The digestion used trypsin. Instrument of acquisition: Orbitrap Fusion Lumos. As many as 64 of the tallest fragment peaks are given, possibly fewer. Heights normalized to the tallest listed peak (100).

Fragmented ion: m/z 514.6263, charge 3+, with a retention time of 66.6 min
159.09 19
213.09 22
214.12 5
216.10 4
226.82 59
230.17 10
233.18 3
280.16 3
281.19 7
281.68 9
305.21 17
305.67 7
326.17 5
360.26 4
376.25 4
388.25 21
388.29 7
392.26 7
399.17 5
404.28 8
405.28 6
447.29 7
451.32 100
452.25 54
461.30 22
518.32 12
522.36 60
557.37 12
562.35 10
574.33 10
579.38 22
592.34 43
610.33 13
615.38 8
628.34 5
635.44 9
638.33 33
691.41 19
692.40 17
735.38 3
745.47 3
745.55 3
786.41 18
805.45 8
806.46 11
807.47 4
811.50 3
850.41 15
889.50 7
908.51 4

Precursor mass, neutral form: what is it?
1540.857 Da, the result of (m/z minus 1.00728) times 3.

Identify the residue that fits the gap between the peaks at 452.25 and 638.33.
Here the gap is 186.08, a match for tryptophan (W) with its residue mass of 186.08.

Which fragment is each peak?
451.32 y1; 579.38 y2; 452.25 b1; 638.33 b2; 735.38 b3; 850.41 b4; 562.35 y2-NH3; 281.68 y2-NH3++; 574.33 b2-CH4SO; 786.41 b4-CH4SO; 610.33 a2; 326.17 int PDL; 399.17 int WPD; 159.09 immonium W; 305.21 cleaved tag

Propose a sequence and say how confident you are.
1) [+304.2071]-M[+15.9949]WPDLQK[+304.2071] [99%]
Probably co-isolated: [+304.2071]-VGMVNTLAK[+304.2071]/3 at m/z 514.32, with 461.30 b2; 522.36 y2; 592.34 b3; 635.44 y3; 691.41 b4; 805.45 b5